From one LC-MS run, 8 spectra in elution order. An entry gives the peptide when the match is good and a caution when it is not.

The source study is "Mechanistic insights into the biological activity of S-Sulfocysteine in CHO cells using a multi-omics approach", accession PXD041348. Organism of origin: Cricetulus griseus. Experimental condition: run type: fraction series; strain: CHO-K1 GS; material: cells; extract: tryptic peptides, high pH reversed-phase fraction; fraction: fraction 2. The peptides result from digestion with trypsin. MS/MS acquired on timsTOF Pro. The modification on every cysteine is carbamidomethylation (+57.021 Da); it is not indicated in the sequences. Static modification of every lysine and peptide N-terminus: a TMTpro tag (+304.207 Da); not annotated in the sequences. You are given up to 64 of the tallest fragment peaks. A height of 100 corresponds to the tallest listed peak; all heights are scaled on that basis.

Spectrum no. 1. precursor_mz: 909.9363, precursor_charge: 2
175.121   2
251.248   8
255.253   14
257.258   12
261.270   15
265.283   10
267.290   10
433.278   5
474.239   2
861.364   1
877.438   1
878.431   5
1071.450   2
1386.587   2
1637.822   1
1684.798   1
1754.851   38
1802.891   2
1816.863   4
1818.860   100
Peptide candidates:
1. QPM[+15.9949]APNPCEANGGR (prob. 0.90)
Interpreted peaks: y1 175.121; b1 433.278; y5 474.239; y10 1071.450; y13 1386.587; precursor 1818.860

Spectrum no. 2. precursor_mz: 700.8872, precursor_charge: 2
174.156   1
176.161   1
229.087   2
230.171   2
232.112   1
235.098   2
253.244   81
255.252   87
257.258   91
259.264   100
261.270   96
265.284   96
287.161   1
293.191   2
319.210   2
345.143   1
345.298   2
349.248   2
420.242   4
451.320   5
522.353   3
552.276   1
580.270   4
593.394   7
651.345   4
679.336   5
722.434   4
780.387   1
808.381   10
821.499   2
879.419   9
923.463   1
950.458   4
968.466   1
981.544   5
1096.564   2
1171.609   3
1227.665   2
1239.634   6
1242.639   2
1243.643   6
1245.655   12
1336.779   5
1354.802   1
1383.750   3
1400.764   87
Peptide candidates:
1. DCVEAAK (prob. 0.90)
Interpreted peaks: b1 420.242; y1 451.320; y2 522.353; a2 552.276; b2 580.270; y3 593.394; a3 651.345; b3 679.336; y4 722.434; a4 780.387; b4 808.381; y5 821.499; b5 879.419; b6 950.458; y6 981.544; precursor 1400.764

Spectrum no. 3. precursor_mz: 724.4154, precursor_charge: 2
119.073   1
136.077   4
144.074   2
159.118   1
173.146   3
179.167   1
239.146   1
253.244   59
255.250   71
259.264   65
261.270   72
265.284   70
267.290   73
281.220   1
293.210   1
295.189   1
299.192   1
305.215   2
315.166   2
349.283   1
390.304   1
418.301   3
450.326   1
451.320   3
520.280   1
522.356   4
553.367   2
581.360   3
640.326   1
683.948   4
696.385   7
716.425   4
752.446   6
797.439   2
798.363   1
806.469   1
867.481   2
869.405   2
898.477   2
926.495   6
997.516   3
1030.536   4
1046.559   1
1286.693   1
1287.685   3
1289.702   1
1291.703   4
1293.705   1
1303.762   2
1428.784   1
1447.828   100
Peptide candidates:
1. LYDTEAK (prob. 0.90)
Interpreted peaks: Y immonium 136.077; whole tag 305.215; a1 390.304; b1 418.301; y1 451.320; y2 522.356; a2 553.367; b2 581.360; b3 696.385; y4 752.446; b4 797.439; y5 867.481; b5 926.495; b6 997.516; y6 1030.536; precursor 1447.828

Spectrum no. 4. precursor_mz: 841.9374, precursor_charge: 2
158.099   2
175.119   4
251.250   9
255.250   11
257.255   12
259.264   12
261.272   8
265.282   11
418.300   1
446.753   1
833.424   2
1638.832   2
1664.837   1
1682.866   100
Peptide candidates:
1. LCTNVTESEVAR (prob. 0.60)
2. anything else (prob. 0.40)
Interpreted peaks: y1 175.119; b1 418.300; precursor-17^2 833.424; precursor 1682.866

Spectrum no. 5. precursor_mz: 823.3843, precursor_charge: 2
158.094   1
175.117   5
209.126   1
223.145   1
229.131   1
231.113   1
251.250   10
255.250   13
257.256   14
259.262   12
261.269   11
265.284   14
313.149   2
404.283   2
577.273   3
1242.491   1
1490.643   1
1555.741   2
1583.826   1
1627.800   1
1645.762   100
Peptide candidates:
1. VSCAMTDEICR (prob. 0.90)
Interpreted peaks: y1-17 158.094; y1 175.117; b1 404.283; y4 577.273; y10 1242.491; precursor 1645.762

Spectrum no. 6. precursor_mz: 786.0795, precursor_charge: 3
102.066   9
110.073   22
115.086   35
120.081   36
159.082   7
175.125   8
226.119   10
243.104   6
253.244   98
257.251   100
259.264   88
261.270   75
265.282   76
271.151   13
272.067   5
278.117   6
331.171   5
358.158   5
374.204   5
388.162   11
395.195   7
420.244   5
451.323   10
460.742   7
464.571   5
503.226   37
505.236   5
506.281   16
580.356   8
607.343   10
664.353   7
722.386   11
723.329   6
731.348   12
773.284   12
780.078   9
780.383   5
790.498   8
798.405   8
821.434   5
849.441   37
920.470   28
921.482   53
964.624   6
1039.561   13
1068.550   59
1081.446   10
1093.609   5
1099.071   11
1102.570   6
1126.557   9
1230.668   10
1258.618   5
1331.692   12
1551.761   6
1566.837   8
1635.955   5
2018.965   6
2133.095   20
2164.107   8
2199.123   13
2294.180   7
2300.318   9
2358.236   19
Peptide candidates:
1. DGYSALNTHSESPLEK (prob. 0.90)
Interpreted peaks: H immonium 110.073; b1 420.244; y1 451.323; y2 580.356; b11-18^2 731.348; precursor-18^3 780.078; b5-18 780.383; y4 790.498; b5 798.405; y7 1093.609; b8 1126.557; y8 1230.668; y9 1331.692

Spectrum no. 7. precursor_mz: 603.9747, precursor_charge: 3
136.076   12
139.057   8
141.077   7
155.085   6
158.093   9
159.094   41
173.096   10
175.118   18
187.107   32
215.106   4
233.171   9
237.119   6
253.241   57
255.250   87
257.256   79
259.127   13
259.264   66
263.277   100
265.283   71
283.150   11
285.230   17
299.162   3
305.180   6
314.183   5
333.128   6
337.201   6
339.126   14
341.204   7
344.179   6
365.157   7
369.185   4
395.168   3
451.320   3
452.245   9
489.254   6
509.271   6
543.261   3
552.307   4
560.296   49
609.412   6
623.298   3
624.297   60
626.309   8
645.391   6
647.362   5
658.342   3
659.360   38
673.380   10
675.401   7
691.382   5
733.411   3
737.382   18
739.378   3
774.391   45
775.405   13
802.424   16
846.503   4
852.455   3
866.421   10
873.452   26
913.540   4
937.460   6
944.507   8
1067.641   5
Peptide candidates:
1. M[+15.9949]GDLEAVDVAQWR (prob. 0.99)
Interpreted peaks: y1-17 158.093; W immonium 159.094; y1 175.118; b1 452.245; y3 489.254; b2 509.271; y4-17 543.261; y4 560.296; b3 624.297; y5 659.360; b4-64 673.380; b4 737.382; y6 774.391; b5-64 802.424; b5 866.421; y7 873.452; b6 937.460; y8 944.507

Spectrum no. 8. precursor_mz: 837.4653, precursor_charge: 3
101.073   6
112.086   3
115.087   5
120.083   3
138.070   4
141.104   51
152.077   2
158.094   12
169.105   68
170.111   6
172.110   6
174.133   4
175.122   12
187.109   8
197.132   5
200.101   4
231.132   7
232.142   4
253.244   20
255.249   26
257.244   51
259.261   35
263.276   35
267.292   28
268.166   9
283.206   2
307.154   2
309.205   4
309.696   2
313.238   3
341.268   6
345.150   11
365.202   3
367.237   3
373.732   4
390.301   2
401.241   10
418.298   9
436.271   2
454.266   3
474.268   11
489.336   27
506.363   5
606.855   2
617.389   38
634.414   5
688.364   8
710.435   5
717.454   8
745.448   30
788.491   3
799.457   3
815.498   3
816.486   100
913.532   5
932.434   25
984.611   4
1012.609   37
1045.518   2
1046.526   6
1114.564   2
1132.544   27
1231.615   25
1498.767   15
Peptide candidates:
1. LAQQAPVPAVVSIDEVDLEGR (prob. 0.99)
Interpreted peaks: R-17 immonium 112.086; y1-17 158.094; y1 175.122; internal VS 187.109; internal AQ 200.101; y2 232.142; internal APV 268.166; a1 390.301; b1 418.298; internal PAVVS 454.266; y4 474.268; b2 489.336; b3 617.389; y6 688.364; a4 717.454; b4 745.448; a5 788.491; b5-17 799.457; b5 816.486; b6 913.532; y8 932.434; a7 984.611; b7 1012.609; y9 1045.518; y10 1132.544; y11 1231.615; y14 1498.767